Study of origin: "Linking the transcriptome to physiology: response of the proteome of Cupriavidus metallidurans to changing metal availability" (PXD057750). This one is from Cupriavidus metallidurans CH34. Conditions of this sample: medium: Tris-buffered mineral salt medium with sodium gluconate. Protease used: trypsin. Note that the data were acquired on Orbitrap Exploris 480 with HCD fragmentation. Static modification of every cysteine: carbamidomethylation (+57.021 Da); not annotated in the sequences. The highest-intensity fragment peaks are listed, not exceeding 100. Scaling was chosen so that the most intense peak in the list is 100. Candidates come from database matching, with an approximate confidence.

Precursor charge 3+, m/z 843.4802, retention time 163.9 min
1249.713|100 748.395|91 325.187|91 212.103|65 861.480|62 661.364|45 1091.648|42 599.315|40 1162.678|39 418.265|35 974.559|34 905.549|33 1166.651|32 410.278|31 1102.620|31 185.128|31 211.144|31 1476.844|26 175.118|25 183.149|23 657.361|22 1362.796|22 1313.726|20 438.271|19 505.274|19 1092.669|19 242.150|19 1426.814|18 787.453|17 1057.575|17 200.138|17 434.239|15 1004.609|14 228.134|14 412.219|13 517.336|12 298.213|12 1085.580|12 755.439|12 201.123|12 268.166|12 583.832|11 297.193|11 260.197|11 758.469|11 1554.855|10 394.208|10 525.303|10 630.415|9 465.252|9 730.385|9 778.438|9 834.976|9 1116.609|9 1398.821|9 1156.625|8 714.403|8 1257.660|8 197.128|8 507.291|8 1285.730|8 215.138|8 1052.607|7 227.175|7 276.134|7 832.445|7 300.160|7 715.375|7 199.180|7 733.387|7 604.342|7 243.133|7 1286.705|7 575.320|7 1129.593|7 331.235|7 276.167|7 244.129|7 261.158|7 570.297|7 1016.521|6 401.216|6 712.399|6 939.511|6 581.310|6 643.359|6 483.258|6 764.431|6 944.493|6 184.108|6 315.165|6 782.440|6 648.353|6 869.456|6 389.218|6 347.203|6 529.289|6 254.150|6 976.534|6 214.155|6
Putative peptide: ALLTAERPSLNFLQLLSGVASATR
Probability correct: 0.99
Other contenders: nothing close
Theoretical neutral mass: 2527.4122 Da | Intensity explained: 40% | Bonds covered: 18 of 23 | From protein: Probable nicotinate-nucleotide pyrophosphorylase [carboxylating] (nadC, Q1LJD0) | Residues: 102-125 | Observed mass: 2527.419 Da
Annotation:
175.118 y1
276.167 y2
347.203 y3
434.239 y4
505.274 y5
604.342 y6
661.364 y7
748.395 y8
861.480 y9
974.559 y10
1102.620 y11
1362.796 y13
1476.844 y14
185.128 b2
298.213 b3
755.439 b7
939.511 b9
1052.607 b10
1166.651 b11
583.832 b11(2+)
1313.726 b12
657.361 b12(2+)
1426.814 b13
1554.855 b14
643.359 y7-H2O
730.385 y8-H2O
1085.580 y11-NH3
575.320 b11-NH3(2+)
648.353 b12-H2O(2+)
1285.730 a12
1398.821 a13
228.134 internal GVA
244.129 internal SGV
315.165 internal SLN
389.218 internal FLQ
412.219 internal PSLN